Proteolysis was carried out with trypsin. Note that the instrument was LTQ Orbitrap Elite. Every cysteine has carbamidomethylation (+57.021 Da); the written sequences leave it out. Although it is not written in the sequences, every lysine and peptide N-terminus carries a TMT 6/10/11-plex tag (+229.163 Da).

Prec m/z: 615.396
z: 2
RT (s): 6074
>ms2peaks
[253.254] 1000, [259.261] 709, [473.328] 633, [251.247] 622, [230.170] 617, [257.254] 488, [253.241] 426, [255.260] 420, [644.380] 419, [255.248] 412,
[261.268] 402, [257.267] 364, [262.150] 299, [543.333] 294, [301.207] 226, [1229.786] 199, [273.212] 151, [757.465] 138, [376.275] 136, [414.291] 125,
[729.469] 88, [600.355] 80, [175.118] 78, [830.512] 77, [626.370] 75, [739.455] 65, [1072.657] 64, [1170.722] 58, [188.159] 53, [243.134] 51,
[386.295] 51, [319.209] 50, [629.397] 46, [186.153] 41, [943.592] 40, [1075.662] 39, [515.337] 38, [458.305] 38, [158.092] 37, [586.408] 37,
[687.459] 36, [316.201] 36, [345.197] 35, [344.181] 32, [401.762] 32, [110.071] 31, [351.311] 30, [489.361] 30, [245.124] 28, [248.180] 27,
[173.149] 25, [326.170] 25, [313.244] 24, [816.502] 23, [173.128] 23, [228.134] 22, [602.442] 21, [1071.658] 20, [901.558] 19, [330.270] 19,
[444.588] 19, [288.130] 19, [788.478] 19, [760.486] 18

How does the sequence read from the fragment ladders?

The precursor sits at m/z 615.396 with charge 2+, so the neutral mass is 1228.777 Da.

y-ion ladder, read starting at the C-terminus, from H2O plus a proton (19.018):
y1 376.275: +357.257 = K(+229.16)
y2 473.328: +97.053 = P
y3 586.408: +113.080 = L/I
y4 687.459: +101.051 = T
y5 816.502: +129.043 = E
Taking the last y ion from MH+ leaves 413.28 = perhaps A + L/I, after taking off the terminal +229.16 (order unknown)

b series, N-terminal residue first, counted from a proton (1.007):
b1 301.207: +300.200 = A with the terminal +229.16
b2 414.291: +113.084 = L/I
b3 543.333: +129.042 = E
b4 644.380: +101.047 = T
b5 757.465: +113.085 = L/I
What remains between the final b ion and the whole peptide (MH+, less water)? 454.31 = perhaps K(+229.16) + P (order unknown)

The spectrum is assigned to ALETIPK, calculated mass 1228.780 Da. The steps do not tell L from I, so the letters chosen there are not shown by the ladders.

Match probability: 99%
Interpreted peaks:
tag ion: 230.170
a1: 273.212
b1: 301.207
internal LET-H2O: 326.170
internal LET: 344.181
y1: 376.275
a2: 386.295
b2: 414.291
y2: 473.328
a3: 515.337
b3: 543.333
y3: 586.408
b4-H2O: 626.370
b4: 644.380
y4: 687.459
a5: 729.469
b5-H2O: 739.455
b5: 757.465
y5: 816.502
prec: 1229.786